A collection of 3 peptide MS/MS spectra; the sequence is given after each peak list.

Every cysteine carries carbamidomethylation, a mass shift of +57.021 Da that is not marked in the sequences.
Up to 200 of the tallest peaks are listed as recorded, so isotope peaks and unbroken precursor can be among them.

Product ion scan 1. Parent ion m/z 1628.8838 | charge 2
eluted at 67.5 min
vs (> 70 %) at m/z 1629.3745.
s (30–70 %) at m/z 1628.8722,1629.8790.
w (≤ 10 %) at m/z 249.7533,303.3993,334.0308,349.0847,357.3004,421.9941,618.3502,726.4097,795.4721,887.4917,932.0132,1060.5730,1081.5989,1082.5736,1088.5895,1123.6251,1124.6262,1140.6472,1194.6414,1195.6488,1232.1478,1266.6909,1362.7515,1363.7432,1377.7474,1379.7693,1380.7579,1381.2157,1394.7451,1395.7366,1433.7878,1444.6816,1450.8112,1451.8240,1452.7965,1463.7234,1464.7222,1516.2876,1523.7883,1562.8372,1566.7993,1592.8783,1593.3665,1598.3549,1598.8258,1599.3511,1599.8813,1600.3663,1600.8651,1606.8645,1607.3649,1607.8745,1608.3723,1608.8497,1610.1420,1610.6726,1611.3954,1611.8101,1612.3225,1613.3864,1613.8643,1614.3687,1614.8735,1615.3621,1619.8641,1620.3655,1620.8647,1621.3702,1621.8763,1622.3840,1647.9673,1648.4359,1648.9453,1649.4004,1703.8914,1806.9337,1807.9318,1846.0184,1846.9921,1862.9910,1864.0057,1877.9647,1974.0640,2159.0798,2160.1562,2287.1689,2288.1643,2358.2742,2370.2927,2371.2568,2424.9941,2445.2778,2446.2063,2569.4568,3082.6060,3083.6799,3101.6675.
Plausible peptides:
1) ILAAQGQLSAQGGAQPSVEAPAAPRPTATQLTR | 90%
PTMs: none
Chemical formula: C139H234N44O46
Theoretical neutral mass: 3255.7324 Da
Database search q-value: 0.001
Protein's organism: Homo sapiens
Measured neutral mass: 3255.753 Da
Fragment assignments: 618.3502: y5, 795.4721: b8, 887.4917: y8, 932.0132: y18++, 1081.5989: b11, 1088.5895: y22++, 1123.6251: y10-NH3, 1124.6262: y10-NH3 13C, 1140.6472: y10, 1194.6414: y11-NH3, 1195.6488: b13, 1266.6909: b14, 1362.7515: y13-NH3, 1363.7432: y13-NH3 13C, 1379.7693: y13, 1394.7451: b15, 1395.7366: b15 13C, 1433.7878: y14-NH3, 1450.8112: y14, 1451.8240: y14 13C, 1562.8372: y15-NH3, 1619.8641: precursor-H2O++, 1620.3655: precursor-NH3++, 1620.8647: precursor-NH3++ 13C, 1621.3702: precursor-NH3++ 13C2, 1621.8763: precursor-NH3++ 13C3, 1628.8722: precursor++, 1629.3745: precursor++ 13C, 1629.8790: precursor++ 13C2, 1806.9337: b19, 1807.9318: b19 13C, 1846.0184: y18-NH3, 1862.9910: y18, 1864.0057: y18 13C, 1877.9647: b20, 1974.0640: y19-NH3, 2159.0798: y22-NH3, 2287.1689: y23-NH3, 2288.1643: y23-NH3 13C, 2370.2927: b25, 2445.2778: y25-NH3, 3082.6060: b32

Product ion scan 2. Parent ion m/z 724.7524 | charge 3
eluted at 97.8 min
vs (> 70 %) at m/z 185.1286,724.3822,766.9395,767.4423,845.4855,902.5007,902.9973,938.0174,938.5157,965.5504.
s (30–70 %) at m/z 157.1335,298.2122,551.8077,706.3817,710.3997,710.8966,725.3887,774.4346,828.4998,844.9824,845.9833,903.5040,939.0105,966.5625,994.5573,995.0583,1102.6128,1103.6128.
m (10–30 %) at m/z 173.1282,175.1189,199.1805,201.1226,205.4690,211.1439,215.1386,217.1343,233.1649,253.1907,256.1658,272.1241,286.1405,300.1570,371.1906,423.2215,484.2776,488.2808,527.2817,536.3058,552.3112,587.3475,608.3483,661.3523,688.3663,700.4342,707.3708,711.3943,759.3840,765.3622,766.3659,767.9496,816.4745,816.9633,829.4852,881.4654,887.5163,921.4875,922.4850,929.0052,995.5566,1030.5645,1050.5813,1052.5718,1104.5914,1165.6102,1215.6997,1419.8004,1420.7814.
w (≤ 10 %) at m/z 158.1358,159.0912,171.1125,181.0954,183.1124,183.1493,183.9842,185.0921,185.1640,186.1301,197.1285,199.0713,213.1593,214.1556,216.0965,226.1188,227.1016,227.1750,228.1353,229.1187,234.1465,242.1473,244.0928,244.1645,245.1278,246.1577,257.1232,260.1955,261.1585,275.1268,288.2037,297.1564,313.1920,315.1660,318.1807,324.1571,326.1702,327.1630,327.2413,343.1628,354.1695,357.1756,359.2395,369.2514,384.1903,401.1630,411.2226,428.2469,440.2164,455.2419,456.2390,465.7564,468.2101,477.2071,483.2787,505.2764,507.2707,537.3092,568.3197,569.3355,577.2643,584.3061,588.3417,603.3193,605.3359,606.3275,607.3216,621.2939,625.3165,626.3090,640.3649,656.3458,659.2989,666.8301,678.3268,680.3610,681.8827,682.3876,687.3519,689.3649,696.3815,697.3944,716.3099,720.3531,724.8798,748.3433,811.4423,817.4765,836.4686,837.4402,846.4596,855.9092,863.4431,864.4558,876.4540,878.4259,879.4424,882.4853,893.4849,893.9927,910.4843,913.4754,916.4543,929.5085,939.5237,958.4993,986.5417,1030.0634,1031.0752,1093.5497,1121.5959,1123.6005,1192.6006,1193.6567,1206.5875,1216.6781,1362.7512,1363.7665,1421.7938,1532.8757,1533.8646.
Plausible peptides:
1) LALADGVLGFIHHQIVELAR | 99%
PTMs: none
Chemical formula: C100H162N28O26
Theoretical neutral mass: 2171.2215 Da
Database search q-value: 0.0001
Protein's organism: Homo sapiens
Measured neutral mass: 2171.235 Da
Fragment assignments: 157.1335: a2, 158.1358: a2 13C, 171.1125: int(LG), 175.1189: y1, 185.1286: b2, 185.1640: int(VL-CO), 186.1301: b2 13C, 201.1226: int(VE-CO), 213.1593: int(VL), 229.1187: int(VE), 233.1649: int(FI-CO), 244.0928: int(ADG), 246.1577: y2, 256.1658: int(ALA), 261.1585: int(FI), 272.1241: int(DGV), 275.1268: int(HH), 298.2122: b3, 300.1570: int(LAD), 318.1807: int(LGF), 343.1628: int(ADGV), 357.1756: int(LADG), 359.2395: y3, 369.2514: b4, 371.1906: int(ALAD), 455.2419: int(GFIH), 483.2787: y8++, 484.2776: b5, 488.2808: y4, 551.8077: y9++, 552.3112: y9++ 13C, 569.3355: y5-H2O, 587.3475: y5, 608.3483: y10++, 640.3649: b7, 681.8827: y11++, 682.3876: y11++ 13C, 700.4342: y6, 710.3997: y12++, 710.8966: y12++ 13C, 711.3943: y12++ 13C2, 766.9395: y13++, 767.4423: y13++ 13C, 767.9496: y13++ 13C2, 816.4745: y14++, 828.4998: y7, 836.4686: y15-NH3++, 844.9824: y15++, 845.4855: y15++ 13C, 845.9833: y15++ 13C2, 893.4849: y16-H2O++, 893.9927: y16-NH3++, 902.5007: y16++, 902.9973: y16++ 13C, 903.5040: y16++ 13C2, 929.0052: y17-H2O++, 929.5085: y17-H2O++ 13C, 938.0174: y17++, 938.5157: y17++ 13C, 939.0105: y17++ 13C2, 965.5504: y8, 966.5625: y8 13C, 994.5573: y18++, 995.0583: y18++ 13C, 995.5566: y18++ 13C2, 1030.0634: y19++, 1030.5645: y19++ 13C, 1031.0752: y19++ 13C2, 1102.6128: y9, 1103.6128: y9 13C, 1215.6997: y10, 1362.7512: y11, 1363.7665: y11 13C, 1419.8004: y12, 1532.8757: y13

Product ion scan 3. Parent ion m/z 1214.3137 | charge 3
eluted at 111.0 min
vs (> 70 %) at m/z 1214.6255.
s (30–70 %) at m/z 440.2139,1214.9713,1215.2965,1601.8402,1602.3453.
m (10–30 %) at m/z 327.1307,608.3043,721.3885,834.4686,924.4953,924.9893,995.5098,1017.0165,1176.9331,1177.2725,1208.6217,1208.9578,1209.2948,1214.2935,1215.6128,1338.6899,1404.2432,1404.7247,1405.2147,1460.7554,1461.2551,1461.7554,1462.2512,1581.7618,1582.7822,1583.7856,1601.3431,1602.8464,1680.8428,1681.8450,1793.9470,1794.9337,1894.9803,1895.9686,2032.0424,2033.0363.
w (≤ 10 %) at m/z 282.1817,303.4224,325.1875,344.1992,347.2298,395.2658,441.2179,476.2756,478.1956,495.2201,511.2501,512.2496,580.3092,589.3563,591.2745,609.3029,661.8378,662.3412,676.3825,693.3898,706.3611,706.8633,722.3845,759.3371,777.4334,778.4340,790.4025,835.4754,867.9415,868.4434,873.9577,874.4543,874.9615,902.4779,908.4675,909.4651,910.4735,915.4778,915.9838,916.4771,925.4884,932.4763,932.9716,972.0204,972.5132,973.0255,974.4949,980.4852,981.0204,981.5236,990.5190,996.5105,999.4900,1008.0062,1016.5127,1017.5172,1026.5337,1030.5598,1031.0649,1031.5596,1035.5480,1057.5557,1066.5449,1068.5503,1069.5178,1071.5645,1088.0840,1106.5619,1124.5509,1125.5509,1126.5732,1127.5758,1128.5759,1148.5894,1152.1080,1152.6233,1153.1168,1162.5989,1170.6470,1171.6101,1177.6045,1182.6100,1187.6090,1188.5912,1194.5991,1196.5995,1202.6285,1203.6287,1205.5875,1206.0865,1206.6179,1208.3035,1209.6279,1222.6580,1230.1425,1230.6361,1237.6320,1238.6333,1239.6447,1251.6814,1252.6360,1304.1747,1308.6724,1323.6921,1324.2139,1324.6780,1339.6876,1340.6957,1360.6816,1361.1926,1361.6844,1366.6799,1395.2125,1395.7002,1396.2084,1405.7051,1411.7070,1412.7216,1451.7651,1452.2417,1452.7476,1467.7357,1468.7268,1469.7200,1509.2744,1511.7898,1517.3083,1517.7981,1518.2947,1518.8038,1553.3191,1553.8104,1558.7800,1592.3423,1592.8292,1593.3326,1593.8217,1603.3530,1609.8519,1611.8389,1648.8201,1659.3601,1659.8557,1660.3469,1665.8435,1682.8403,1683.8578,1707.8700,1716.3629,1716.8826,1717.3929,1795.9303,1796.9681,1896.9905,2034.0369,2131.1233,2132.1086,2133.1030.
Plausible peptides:
1) LPNDPAIISNFSAAVVHTIVNETLESMTSLEVTK | 90%
PTMs: none
Chemical formula: C160H262N40O54S
Theoretical neutral mass: 3639.8706 Da
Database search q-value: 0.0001
Protein's organism: Homo sapiens
Measured neutral mass: 3639.919 Da
Fragment assignments: 282.1817: int(PAI), 325.1875: b3, 327.1307: int(PND), 347.2298: y3, 395.2658: int(PAII), 440.2139: b4, 441.2179: b4 13C, 476.2756: y4, 495.2201: int(PNDPA), 580.3092: a6, 589.3563: y5, 591.2745: b6-NH3, 608.3043: b6, 609.3029: b6 13C, 676.3825: y6, 693.3898: a7, 721.3885: b7, 777.4334: y7, 778.4340: y7 13C, 834.4686: b8, 835.4754: b8 13C, 873.9577: b17++, 874.4543: b17++ 13C, 874.9615: b17++ 13C2, 908.4675: y8, 909.4651: y8 13C, 910.4735: y8 13C2, 915.4778: b18-H2O++, 915.9838: b18-H2O++ 13C, 916.4771: b18-H2O++ 13C2, 924.4953: b18++, 924.9893: b18++ 13C, 925.4884: b18++ 13C2, 972.0204: b19-H2O++, 972.5132: b19-NH3++, 981.0204: b19++, 981.5236: b19++ 13C, 995.5098: y9, 996.5105: y9 13C, 1008.0062: y18-NH3++, 1016.5127: y18++, 1017.0165: y18++ 13C, 1017.5172: y18++ 13C2, 1030.5598: b20++, 1031.0649: b20++ 13C, 1031.5596: b20++ 13C2, 1035.5480: b10, 1057.5557: y19-NH3++, 1106.5619: y10-H2O, 1124.5509: y10, 1125.5509: y10 13C, 1152.1080: b22++, 1182.6100: b11, 1202.6285: b23++, 1208.3035: precursor-H2O+++, 1208.6217: precursor-NH3+++, 1208.9578: precursor-NH3+++ 13C, 1209.2948: precursor-NH3+++ 13C2, 1209.6279: precursor-NH3+++ 13C3, 1214.2935: precursor+++, 1230.1425: y23++, 1230.6361: y23++ 13C, 1237.6320: y11, 1238.6333: y11 13C, 1239.6447: y11 13C2, 1252.6360: b12-NH3, 1323.6921: b25++, 1338.6899: y12, 1339.6876: y12 13C, 1340.6957: y12 13C2, 1360.6816: y25++, 1361.1926: y25++ 13C, 1361.6844: y25++ 13C2, 1395.2125: y26-H2O++, 1411.7070: b14, 1412.7216: b14 13C, 1451.7651: y27-H2O++, 1452.2417: y27-NH3++, 1452.7476: y27-NH3++ 13C, 1460.7554: y27++, 1461.2551: y27++ 13C, 1461.7554: y27++ 13C2, 1462.2512: y27++ 13C3, 1467.7357: y13, 1468.7268: y13 13C, 1469.7200: y13 13C2, 1517.3083: y28++, 1517.7981: y28++ 13C, 1518.2947: y28++ 13C2, 1518.8038: y28++ 13C3, 1581.7618: y14, 1592.3423: y30-H2O++, 1592.8292: b16-NH3, 1593.8217: b16-NH3 13C, 1601.3431: y30++, 1601.8402: y30++ 13C, 1602.3453: y30++ 13C2, 1602.8464: y30++ 13C3, 1609.8519: b16, 1680.8428: y15, 1681.8450: y15 13C, 1682.8403: y15 13C2, 1683.8578: y15 13C3, 1793.9470: y16, 1894.9803: y17, 1895.9686: y17 13C, 2032.0424: y18, 2033.0363: y18 13C, 2034.0369: y18 13C2, 2131.1233: y19, 2132.1086: y19 13C, 2133.1030: y19 13C2

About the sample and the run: The sample was sourced from Homo sapiens. Sample details: material: cells; extract: anti-Flag immunoprecipitation. The peptides result from digestion with trypsin. Setup: Q Exactive HF, HCD.